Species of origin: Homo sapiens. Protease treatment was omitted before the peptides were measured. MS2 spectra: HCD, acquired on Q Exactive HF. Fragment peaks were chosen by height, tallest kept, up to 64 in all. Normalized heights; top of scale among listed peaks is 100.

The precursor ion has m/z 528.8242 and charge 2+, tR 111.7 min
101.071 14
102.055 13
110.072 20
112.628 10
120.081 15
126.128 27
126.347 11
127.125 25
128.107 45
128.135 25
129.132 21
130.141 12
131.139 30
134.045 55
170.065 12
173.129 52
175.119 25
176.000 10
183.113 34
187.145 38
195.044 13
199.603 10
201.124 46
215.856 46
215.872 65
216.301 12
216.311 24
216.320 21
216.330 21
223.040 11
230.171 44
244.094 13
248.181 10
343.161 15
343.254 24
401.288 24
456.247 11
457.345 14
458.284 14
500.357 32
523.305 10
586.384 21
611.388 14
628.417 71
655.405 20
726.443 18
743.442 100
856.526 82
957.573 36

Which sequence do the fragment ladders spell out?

Precursor: m/z 528.8242; charge: 2+; neutral mass: 1055.634 Da.

The y ions, taken from the C-terminus, build up from water plus a proton (19.018):
y1 175.119: +156.101 = R
y3 401.288: +226.169 = perhaps L/I + L/I
y4 500.357: +99.069 = V
y5 628.417: +128.060 = Q
y6 743.442: +115.025 = D
y7 856.526: +113.084 = L/I
y8 957.573: +101.047 = T
The last y ion falls 99.07 short of MH+, which corresponds to V

Together the steps give VTLDQV{226.169}R, with each open stretch written as its mass. Each L may be isoleucine.

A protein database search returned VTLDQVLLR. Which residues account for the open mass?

226.169 = LL (calculated 226.168)
The peptide's calculated mass is 1055.634 Da.

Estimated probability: 0.99
Fragment assignments:
  175.12 y1
  401.29 y3
  500.36 y4
  628.42 y5
  743.44 y6
  856.53 y7
  957.57 y8
  201.12 b2
  611.39 y5-NH3
  183.11 b2-H2O
  173.13 a2
  343.16 internal DQV
  456.25 internal LDQV
  101.07 immonium Q